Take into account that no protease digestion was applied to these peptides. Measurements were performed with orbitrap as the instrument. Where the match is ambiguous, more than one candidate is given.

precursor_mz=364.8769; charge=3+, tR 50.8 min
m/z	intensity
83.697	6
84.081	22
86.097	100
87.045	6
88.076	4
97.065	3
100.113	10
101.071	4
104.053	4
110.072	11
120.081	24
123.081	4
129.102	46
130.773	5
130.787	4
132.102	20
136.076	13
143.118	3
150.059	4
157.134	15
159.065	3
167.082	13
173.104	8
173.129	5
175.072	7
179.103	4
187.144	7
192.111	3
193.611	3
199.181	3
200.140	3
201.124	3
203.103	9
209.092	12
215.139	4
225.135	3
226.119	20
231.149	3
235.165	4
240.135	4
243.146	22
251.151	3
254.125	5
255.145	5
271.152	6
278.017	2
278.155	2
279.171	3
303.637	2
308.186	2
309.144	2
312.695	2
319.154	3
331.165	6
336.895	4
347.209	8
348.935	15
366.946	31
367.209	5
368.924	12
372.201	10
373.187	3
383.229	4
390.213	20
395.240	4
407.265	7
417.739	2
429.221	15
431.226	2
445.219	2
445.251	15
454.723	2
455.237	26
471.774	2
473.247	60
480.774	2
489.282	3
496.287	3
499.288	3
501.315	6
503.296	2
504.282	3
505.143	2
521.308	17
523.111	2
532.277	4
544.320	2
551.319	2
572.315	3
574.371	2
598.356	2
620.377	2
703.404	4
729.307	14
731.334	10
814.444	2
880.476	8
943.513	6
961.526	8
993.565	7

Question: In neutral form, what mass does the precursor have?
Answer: The neutral mass is 1091.609 Da, from (m/z − 1.00728) × 3.

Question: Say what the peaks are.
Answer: y1 +L = 132.102, y2 +F = 279.171, y3 +K = 407.265, y4 +N = 521.308, y5 +V = 620.377, b2 +NR = 271.152, b3 +T = 372.201, b4 +T = 473.247, b5 +V = 572.315, b8 +NKF = 961.526, y4-H2O = 503.296, y4-NH3 = 504.282, b2-NH3 = 254.125, b4-H2O = 455.237, b8-H2O = 943.513, a4 = 445.251, a5 = 544.320, internal NKF = 390.213, internal VNKF = 489.282, imm. K-NH3 = 84.081, imm. L/I = 86.097, imm. F = 120.081

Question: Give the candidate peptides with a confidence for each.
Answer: NRTTVNKFL
Probability correct: 0.99
Alternatives: none

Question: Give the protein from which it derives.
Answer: U3 small nucleolar RNA-associated protein NOL7 (NOL7, Q9UMY1), residues 204 to 212.